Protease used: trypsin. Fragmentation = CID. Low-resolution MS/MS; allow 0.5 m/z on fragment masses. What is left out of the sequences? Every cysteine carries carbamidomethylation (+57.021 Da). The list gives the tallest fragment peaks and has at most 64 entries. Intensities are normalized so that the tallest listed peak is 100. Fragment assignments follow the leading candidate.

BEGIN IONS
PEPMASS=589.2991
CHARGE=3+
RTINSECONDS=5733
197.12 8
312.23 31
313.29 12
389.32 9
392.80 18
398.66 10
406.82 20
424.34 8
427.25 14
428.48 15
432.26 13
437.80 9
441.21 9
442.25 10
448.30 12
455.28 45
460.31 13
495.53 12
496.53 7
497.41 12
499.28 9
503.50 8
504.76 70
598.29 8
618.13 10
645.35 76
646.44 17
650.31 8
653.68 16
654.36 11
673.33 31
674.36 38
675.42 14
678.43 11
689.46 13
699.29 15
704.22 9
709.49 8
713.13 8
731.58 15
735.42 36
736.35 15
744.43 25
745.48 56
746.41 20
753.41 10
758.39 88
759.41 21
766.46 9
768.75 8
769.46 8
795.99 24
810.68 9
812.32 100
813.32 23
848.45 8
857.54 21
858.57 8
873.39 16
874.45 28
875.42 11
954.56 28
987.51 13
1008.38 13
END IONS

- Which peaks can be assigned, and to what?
  389.32  y(3)
460.31  y(4)
645.35  y(6)
758.39  y(7)
857.54  y(8)
954.56  y(9)
766.46  y(14)²⁺
699.29  b(6)
812.32  b(7)
406.82  b(7)²⁺
455.28  b(8)²⁺
1008.38  b(9)
504.76  b(9)²⁺
689.46  b(13)²⁺
810.68  b(15)²⁺
442.25  y(4)-H2O
441.21  a(4)
646.44  y(6)+i
759.41  y(7)+i
813.32  b(7)+i
858.57  y(8)+i

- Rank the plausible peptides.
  {"SM[Oxidation]HPDDIPVLNAAIEK": "99%"}

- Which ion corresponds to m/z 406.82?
  The peak at m/z 406.82 is assigned to b(7)²⁺, which represents the first 7 residues (SMHPDDI), charge 2+.

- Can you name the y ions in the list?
  y3, y4, y6, y7, y8, y9 and y14.

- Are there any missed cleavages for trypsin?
  No site was missed.